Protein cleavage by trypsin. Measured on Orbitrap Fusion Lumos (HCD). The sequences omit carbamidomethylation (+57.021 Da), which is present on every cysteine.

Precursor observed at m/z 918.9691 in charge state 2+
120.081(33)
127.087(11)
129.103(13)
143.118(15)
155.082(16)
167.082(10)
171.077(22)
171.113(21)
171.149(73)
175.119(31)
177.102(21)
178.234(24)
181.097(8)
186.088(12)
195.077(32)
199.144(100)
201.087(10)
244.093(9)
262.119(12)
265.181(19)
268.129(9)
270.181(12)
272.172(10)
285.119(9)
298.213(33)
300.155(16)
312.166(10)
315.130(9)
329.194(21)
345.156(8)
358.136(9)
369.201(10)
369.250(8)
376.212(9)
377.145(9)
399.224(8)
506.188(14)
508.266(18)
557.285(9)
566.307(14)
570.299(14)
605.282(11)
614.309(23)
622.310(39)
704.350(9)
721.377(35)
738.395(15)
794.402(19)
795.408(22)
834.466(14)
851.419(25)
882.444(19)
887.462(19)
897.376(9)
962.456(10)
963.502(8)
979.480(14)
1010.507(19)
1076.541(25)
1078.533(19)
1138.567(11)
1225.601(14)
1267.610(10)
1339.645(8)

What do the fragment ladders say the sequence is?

Since the precursor at m/z 918.9691 has charge 2+, its neutral mass is 1835.924 Da.

y series from the C-terminal end, starting value H2O + H+ (19.018):
y 265.181: +246.163 = an unassigned stretch
y 508.266: +243.085 = a mass that would fit D + Q, or E + N, or G + W
y 622.310: +114.044 = N
y 721.377: +99.067 = V
y 834.466: +113.089 = L/I
y 963.502: +129.036 = E
y 1078.533: +115.031 = D
y 1225.601: +147.068 = F
y 1339.645: +114.044 = N
From the last y ion to the whole peptide (MH+): 497.29 = an unassigned stretch

The b series goes from the N-terminus, and its starting value is a proton (1.007):
b2 199.144: +198.137 = a gap consistent with V + V
b3 298.213: +99.069 = V
b4 369.250: +71.037 = A

Joining the ladders at b 369.250 and y 1339.645: 129.04 = E

So far the sequence reads [gap 198.137]VAENFDELVN[gap 243.085][gap 246.163], with masses in place of the unread parts. Mass does not tell L from I, so L stands for either.

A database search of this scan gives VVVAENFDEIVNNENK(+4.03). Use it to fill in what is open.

VV accounts for the 198.137 gap (calc. 198.137).
NE accounts for the 243.085 gap (calc. 243.086).
NK(+4.03) accounts for the 246.163 gap (calc. 246.163).
Calculated mass 1835.920 Da; observed 1835.924 Da.

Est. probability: 0.99
Peak annotations:
265.18: y2
508.27: y4
622.31: y5
721.38: y6
834.47: y7
963.50: y8
1078.53: y9
1225.60: y10
1339.65: y11
199.14: b2
298.21: b3
369.25: b4
376.21: y3-H2O
605.28: y5-NH3
704.35: y6-NH3
171.15: a2
270.18: VVA internal
300.16: VAE internal
315.13: AEN internal
358.14: NNE internal
377.15: NFD internal
399.22: VVAE internal
506.19: ENFD internal
120.08: imm(F)